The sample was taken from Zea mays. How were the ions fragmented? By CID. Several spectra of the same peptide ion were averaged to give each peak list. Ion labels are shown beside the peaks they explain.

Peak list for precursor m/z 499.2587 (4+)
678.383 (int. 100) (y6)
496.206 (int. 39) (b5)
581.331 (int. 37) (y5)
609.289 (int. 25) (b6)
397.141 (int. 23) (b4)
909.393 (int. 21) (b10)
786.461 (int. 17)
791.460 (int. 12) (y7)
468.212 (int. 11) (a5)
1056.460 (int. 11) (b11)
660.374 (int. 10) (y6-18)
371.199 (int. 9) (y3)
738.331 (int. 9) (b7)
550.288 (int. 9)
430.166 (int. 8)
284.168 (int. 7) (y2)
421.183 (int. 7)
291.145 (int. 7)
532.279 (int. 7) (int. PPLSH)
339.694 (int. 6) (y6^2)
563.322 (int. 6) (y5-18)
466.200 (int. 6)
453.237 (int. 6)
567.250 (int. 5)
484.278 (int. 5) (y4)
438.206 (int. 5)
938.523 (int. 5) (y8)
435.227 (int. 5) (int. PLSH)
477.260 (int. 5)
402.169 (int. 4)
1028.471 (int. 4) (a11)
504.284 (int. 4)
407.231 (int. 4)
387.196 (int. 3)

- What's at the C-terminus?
  Lysine, written K.

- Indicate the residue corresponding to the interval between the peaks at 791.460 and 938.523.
  Gap of 147.063 observed, consistent with residue mass 147.068 for phenylalanine (F).

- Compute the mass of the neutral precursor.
  Neutral mass = 4 × (m/z − 1.00728) = 1993.006 Da.

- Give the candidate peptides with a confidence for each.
  SGHDVLEGGGFFLPPLSHK
Estimated confidence: very high, 99%

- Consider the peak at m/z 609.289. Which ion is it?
  The peak at m/z 609.289 comes from b6, that is, the first 6 residues (SGHDVL), charge 1+.

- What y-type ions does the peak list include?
  y2, y3, y4, y5, y6, y7 and y8.

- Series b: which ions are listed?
  b4, b5, b6, b7, b10 and b11.

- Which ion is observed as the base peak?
  That peak, m/z 678.383, is y6: the last 6 residues (PPLSHK), charge 1+.